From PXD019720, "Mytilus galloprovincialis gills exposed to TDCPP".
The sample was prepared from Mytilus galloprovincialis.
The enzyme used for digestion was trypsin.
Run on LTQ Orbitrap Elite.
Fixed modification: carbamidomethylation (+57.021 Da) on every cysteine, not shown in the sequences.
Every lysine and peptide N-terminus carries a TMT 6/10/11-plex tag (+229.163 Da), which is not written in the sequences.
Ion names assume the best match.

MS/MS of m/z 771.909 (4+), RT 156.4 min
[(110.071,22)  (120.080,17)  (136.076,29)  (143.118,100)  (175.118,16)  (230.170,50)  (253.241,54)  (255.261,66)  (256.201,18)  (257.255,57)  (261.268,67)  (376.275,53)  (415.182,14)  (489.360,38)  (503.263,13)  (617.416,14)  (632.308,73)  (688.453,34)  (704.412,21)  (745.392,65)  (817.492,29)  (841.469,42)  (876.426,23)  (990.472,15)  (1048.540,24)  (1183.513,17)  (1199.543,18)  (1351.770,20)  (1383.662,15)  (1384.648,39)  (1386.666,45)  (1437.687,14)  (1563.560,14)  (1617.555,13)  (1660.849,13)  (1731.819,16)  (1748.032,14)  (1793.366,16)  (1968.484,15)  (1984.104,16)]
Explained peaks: {"632.308": "b4", "745.392": "b5", "376.275": "y1", "230.170": "tag ion", "489.360": "y2", "688.453": "y4", "136.076": "imm(Y)", "817.492": "y5", "876.426": "b6", "990.472": "b7", "617.416": "y3", "503.263": "b3"}
Call: SADELMNYSKGEENQIEAQIK
Estimated confidence: near certain
Lower-ranked matches: none
Molecular formula: C124[13C]12H221N30[15N]3O45S | Calculated monoisotopic mass: 3083.6054 Da | Bonds covered: 10 of 20 | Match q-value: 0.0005 | Protein match: T-complex protein 1 subunit theta (MGAL_10B079740, A0A8B6CDY5) | Position in protein: 261-281 | Species: Mytilus galloprovincialis | Observed mass: 3083.607 Da